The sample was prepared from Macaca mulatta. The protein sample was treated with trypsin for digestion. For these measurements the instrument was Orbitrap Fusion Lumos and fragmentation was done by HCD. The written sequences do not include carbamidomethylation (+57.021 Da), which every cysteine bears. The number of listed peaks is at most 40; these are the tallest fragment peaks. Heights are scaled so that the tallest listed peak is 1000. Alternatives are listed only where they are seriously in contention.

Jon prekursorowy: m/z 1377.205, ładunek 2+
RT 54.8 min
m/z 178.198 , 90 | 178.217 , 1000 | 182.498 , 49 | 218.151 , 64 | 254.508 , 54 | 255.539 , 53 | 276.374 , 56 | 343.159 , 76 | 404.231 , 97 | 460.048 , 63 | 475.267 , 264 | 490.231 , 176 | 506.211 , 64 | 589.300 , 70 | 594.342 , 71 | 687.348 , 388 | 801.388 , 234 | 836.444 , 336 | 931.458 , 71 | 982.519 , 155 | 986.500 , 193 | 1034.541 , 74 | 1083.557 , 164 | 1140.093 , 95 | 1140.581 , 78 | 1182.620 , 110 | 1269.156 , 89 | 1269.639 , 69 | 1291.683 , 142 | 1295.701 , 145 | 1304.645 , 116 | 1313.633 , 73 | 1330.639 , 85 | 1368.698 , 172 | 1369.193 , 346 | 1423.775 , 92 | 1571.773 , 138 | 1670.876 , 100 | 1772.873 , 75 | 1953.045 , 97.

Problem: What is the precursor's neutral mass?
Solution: It is 2752.395 Da, since (m/z − 1.00728) × 2 gives that value.

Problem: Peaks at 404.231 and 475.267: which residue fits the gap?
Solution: Peak-to-peak difference 71.036; matches alanine (A), residue mass 71.037.

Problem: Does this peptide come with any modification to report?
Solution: No, none to report.

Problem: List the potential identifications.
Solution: GDVAFVKHQTVLQNTEGKNPDAWAK
Conf.: 99%
Other candidates: -

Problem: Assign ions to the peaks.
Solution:
* 687.348 = y6
* 1369.193 = p-NH3 2+ isotope
* 836.444 = b8-H2O
* 475.267 = y4
* 801.388 = y7
* 986.500 = y9
* 490.231 = b5
* 1368.698 = p-NH3 2+
* 1083.557 = b10
* 982.519 = b9
* 1295.701 = b12
* 1571.773 = y14
* 1182.620 = b11
* 1670.876 = y15
* 1953.045 = b18
* 404.231 = y3
* 1140.093 = b21 2+
* 1423.775 = b13
* 1330.639 = y12
* 343.159 = b4
* 1313.633 = y12-NH3
* 589.300 = b6
* 218.151 = y2

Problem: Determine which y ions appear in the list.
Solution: y2, y3, y4, y6, y7, y9, y12, y14 and y15.

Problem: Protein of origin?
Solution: Serotransferrin (TF, F7DHR8), residues 547 to 571.

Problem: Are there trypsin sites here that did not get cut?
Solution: Yes, 2; the enzyme did not cut after K7 and K18.